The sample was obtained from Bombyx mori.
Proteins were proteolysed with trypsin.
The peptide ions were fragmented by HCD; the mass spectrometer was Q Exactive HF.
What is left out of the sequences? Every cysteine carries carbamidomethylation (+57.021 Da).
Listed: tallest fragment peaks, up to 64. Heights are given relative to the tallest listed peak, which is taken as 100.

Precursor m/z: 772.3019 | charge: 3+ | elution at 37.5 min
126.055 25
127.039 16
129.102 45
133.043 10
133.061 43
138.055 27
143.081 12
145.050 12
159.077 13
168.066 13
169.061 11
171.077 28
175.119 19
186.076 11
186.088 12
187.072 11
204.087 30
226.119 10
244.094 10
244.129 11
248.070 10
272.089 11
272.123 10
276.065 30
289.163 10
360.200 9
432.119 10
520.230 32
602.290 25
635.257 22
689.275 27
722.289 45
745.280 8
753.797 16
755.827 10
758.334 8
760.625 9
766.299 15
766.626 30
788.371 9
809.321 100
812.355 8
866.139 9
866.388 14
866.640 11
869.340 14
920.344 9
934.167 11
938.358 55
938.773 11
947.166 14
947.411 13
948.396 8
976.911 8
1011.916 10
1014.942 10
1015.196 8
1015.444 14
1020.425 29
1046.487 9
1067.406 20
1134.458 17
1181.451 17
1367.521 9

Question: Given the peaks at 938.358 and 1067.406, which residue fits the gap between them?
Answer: The match is glutamate (E): gap 129.048, residue mass 129.043.

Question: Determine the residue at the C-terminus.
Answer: Arginine [R].

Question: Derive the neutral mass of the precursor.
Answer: From (m/z − 1.00728) × 3 we get 2313.884 Da.

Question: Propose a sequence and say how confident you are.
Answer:
- DCSSKPLCGENEESSDCANR | very high, 99%

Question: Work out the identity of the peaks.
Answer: y1 at 175.119 | y2 at 289.163 | y3 at 360.200 | y4 at 520.230 | y5 at 635.257 | y6 at 722.289 | y7 at 809.321 | y8 at 938.358 | y9 at 1067.406 | y10 at 1181.451 | y12 at 1367.521 | y15++ at 869.340 | y17++ at 976.911 | y18++ at 1020.425 | b2 at 276.065 | b8 at 948.396 | b10 at 1134.458 | b12++ at 689.275 | b13++ at 753.797 | y18-NH3++ at 1011.916 | b4-H2O at 432.119 | b13-NH3++ at 745.280 | a2 at 248.070 | precursor-H2O+++ at 766.299 | precursor-NH3+++ at 766.626 | int(GE-CO) at 159.077 | int(GE-H2O) at 169.061 | int(AN) at 186.088 | int(GE) at 187.072 | int(EN) at 244.094 | imm(C(cam)) at 133.043

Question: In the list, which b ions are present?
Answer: b2, b8, b10, b12 and b13.